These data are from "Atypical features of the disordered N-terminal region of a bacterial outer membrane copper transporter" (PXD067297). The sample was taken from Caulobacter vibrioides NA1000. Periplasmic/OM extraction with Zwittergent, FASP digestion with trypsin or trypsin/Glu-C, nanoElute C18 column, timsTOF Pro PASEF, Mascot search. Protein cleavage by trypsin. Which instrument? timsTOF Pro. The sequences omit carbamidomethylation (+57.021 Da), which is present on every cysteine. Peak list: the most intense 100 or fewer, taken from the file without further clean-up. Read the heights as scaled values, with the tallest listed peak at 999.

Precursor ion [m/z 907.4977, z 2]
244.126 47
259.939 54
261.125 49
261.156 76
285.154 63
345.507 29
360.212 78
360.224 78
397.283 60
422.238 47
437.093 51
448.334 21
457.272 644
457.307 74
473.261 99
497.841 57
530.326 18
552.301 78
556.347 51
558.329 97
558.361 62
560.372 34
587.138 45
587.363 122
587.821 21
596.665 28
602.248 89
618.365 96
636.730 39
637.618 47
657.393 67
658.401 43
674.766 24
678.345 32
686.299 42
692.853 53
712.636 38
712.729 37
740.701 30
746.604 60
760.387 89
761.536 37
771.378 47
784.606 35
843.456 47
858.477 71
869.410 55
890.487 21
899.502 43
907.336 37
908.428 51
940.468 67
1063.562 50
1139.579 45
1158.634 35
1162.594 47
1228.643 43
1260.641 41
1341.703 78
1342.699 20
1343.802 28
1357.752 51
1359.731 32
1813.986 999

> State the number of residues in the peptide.
The peptide has 17 residues.

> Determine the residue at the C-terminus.
Lysine, K.

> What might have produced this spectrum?
VPYLLAADNAMVVPVNK
How sure: 0.99

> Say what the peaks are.
261.156 y2, 360.224 y3, 457.272 y4, 556.347 y5, 1228.643 y12, 1341.703 y13, 657.393 b6, 843.456 b8, 244.126 y2-NH3, 1139.579 y11-H2O, 940.468 b9-NH3, 1813.986 parent, 558.329 int(PYLLA), 658.401 b6 M+1, 1342.699 y13 M+1

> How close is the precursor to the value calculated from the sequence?
A theoretical m/z of 907.4977 puts the error at 0.0 ppm.

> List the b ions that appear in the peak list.
b6 and b8.